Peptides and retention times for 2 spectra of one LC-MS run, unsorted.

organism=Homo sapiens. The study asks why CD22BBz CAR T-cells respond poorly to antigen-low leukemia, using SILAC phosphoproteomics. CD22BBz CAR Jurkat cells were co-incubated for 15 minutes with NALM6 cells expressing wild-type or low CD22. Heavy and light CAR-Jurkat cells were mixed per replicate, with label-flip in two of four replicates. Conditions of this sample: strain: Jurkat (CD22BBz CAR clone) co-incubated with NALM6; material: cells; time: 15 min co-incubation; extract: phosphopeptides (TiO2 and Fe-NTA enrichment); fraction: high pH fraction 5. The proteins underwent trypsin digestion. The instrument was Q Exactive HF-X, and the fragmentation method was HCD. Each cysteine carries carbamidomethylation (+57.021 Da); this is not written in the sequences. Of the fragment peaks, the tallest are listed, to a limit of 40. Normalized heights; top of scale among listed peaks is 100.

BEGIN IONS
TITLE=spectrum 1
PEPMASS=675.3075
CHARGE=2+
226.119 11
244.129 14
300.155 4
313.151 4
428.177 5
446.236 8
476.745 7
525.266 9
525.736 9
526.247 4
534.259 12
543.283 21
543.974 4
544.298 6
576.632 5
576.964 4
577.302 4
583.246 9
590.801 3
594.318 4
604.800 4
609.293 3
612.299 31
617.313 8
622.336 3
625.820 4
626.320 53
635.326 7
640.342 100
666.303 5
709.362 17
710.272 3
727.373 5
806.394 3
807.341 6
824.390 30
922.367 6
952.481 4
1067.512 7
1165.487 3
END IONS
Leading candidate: ALDKDS(+79.97)PPPSSR
Certainty: confident, 99%
What each peak is: 446.236 = y4, 640.342 = y6, 922.367 = y8, 525.736 = y9(2+), 1165.487 = y10, 583.246 = y10(2+), 300.155 = b3, 543.283 = b5, 710.272 = b6, 622.336 = y6-H2O, 824.390 = y8-H3PO4, 952.481 = y9-H3PO4, 476.745 = y9-H3PO4(2+), 1067.512 = y10-H3PO4, 534.259 = y10-H3PO4(2+), 590.801 = y11-H3PO4(2+), 525.266 = b5-H2O, 526.247 = b5-NH3, 612.299 = b6-H3PO4, 709.362 = b7-H3PO4, 806.394 = b8-H3PO4, 626.320 = p-H3PO4(2+), 666.303 = p-H2O(2+), 244.129 = int(DK)
RT (min): 0.6

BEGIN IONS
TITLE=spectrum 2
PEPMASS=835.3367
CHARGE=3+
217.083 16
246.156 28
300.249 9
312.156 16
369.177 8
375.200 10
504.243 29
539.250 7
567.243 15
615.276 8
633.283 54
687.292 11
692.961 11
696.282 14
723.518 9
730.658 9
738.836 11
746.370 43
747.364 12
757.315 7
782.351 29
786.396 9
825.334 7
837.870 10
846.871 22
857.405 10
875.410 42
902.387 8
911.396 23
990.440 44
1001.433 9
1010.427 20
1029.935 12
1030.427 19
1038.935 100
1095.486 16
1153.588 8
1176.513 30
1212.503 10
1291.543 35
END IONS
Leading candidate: ESLGS(+79.97)EEESGKDWDELEEEAR
Certainty: confident, 98%
What each peak is: 246.156 = y2, 375.200 = y3, 504.243 = y4, 633.283 = y5, 746.370 = y6, 875.410 = y7, 990.440 = y8, 1176.513 = y9, 1291.543 = y10, 738.836 = y12(2+), 782.351 = y13(2+), 846.871 = y14(2+), 911.396 = y15(2+), 217.083 = b2, 615.276 = y5-H2O, 857.405 = y7-H2O, 837.870 = y14-H2O(2+), 902.387 = y15-H2O(2+), 1010.427 = y17-H3PO4(2+), 1038.935 = y18-H3PO4(2+), 1095.486 = y19-H3PO4(2+), 312.156 = b3-H2O, 369.177 = b4-H2O
RT (min): 81.5